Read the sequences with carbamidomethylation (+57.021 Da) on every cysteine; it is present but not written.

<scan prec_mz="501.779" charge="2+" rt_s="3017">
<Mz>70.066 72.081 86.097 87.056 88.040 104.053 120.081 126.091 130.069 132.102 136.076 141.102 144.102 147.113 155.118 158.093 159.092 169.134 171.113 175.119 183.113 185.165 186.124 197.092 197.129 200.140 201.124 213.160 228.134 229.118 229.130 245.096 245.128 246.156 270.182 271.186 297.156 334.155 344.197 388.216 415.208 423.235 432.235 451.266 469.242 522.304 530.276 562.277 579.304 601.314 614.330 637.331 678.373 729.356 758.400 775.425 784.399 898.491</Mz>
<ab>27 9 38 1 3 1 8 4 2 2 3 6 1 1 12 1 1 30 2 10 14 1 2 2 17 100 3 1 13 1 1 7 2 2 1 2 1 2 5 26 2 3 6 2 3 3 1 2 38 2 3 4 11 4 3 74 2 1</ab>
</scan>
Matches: {"NIPVFWAR": "99%"}
PTMs: none
Monoisotopic mass: 1001.5447 Da
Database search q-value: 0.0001
Organism: Synechocystis sp.
Measured neutral mass: 1001.543 Da
Assigned peaks: 200.140 [a2] | 775.425 [y6] | 579.304 [y4] | 86.097 [imm. L/I] | 169.134 [internal-PV-CO] | 70.066 [imm. P] | 388.216 [y6²⁺] | 197.129 [internal-PV] | 228.134 [b2] | 678.373 [y5] | 175.119 [y1] | 72.081 [imm. V] | 120.081 [imm. F] | 432.235 [y3] | 344.197 [internal-PVF] | 758.400 [y6-NH3] | 334.155 [internal-FW] | 246.156 [y2] | 415.208 [y3-NH3] | 562.277 [y4-NH3] | 601.314 [internal-PVFWA] | 530.276 [internal-PVFW] | 87.056 [a1] | 158.093 [y1-NH3] | 229.130 [y2-NH3] | 159.092 [imm. W]

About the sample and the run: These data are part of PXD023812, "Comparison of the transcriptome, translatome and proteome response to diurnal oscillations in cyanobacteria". Organism(s): Synechocystis sp. PCC 6803 substr. GT-I. Sample conditions: strain: PCC 6803 substrain GT-I; material: cells; medium: BG-11; setting: turbidostat photobioreactor, artificial day-night light regime, 7% CO2. Protein digestion was performed with trypsin. MS instrument: Q Exactive HF | fragmentation: HCD.